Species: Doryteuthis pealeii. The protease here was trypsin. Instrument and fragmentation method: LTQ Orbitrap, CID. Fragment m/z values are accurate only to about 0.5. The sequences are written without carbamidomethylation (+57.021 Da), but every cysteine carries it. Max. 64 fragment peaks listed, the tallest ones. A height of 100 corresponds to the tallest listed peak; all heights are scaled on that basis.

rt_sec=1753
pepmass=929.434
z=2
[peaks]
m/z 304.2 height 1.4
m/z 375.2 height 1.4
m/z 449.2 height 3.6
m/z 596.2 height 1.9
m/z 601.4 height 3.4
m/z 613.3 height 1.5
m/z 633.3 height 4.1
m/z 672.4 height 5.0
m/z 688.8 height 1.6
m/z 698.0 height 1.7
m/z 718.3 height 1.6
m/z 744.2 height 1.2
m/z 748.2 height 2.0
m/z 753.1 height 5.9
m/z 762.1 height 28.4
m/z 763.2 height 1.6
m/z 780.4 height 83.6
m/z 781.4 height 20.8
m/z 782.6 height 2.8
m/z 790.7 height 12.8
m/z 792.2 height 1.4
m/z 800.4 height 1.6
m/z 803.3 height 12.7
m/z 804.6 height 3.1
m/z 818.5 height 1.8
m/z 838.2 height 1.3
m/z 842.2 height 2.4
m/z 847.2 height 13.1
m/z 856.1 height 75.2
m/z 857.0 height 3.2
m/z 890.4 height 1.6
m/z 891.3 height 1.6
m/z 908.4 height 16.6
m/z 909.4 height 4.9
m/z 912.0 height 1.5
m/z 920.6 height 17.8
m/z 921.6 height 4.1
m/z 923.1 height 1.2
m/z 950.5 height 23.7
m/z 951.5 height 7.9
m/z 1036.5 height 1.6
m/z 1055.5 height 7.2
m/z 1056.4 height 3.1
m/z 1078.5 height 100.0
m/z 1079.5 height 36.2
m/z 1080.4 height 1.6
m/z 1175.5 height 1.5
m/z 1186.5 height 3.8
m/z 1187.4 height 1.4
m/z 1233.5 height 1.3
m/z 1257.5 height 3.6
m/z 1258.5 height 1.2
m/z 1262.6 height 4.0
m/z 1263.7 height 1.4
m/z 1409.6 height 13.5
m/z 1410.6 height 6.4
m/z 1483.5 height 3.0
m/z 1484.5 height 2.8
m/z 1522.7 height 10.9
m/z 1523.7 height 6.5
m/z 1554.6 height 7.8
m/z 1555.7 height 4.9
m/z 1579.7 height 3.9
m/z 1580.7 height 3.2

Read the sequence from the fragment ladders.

Precursor at m/z 929.434 and 2+, hence neutral mass 1856.853 Da.

For the y series, read from the C-terminus and start from water plus a proton (19.018):
y 449.2: +430.2 = a stretch of undetermined residues
y 780.4: +331.2 = a stretch of undetermined residues
y 908.4: +128.0 = K/Q
y 1055.5: +147.1 = F
y 1186.5: +131.0 = M
y 1257.5: +71.0 = A
y 1483.5: +226.0 = a gap (could be E + P, or L/I + L/I, in either order)
y 1554.6: +71.1 = A
Step from the last y ion to MH+: 303.3 = a gap (could be F + R, or M(+15.99) + R, in either order)

b series, N-terminal residue first, counted from a proton (1.007):
b 375.2: +374.2 = a stretch of undetermined residues
b 601.4: +226.2 = a gap (could be E + P, or L/I + L/I, in either order)
b 672.4: +71.0 = A
b 803.3: +130.9 = M
b 950.5: +147.2 = F
b 1078.5: +128.0 = K/Q
b 1175.5: +97.0 = P
b 1262.6: +87.1 = S
b 1409.6: +147.0 = F
b 1522.7: +113.1 = L/I
b 1579.7: +57.0 = G
Between the last b ion and the whole peptide (MH+ - H2O): 260.2 = a gap (could be E + M, or F + L/I, or L/I + M(+15.99), or P + Y, in either order)

The steps fix [303.3]A[226.2]AMF(K/Q)PSFLG[260.2], where a mass stands for residues that they leave open. Leu and Ile weigh the same, so both are written L.

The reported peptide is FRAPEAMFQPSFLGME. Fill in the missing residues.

FR weighs 303.170, for the gap of 303.3.
PE weighs 226.095, for the gap of 226.2.
ME weighs 260.083, for the gap of 260.2.
Its calculated mass is 1856.859 Da, and the precursor gives 1856.853.

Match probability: 99%
Explained peaks: 449.2 [y4] | 780.4 [y7] | 908.4 [y8] | 1055.5 [y9] | 1186.5 [y10] | 1257.5 [y11] | 1483.5 [y13] | 1554.6 [y14] | 375.2 [b3] | 601.4 [b5] | 672.4 [b6] | 803.3 [b7] | 950.5 [b8] | 1078.5 [b9] | 1175.5 [b10] | 1262.6 [b11] | 1409.6 [b12] | 1522.7 [b13] | 762.1 [b13^2] | 1579.7 [b14] | 790.7 [b14^2] | 856.1 [y15^2 or b15^2] | 920.6 [prec-H2O^2] | 781.4 [y7 13C] | 909.4 [y8 13C] | 951.5 [b8 13C] | 1056.4 [y9 13C] | 1079.5 [b9 13C] | 1187.4 [y10 13C] | 1258.5 [y11 13C] | 1263.7 [b11 13C] | 1410.6 [b12 13C] | 1484.5 [y13 13C] | 1523.7 [b13 13C] | 1555.7 [y14 13C] | 1580.7 [b14 13C]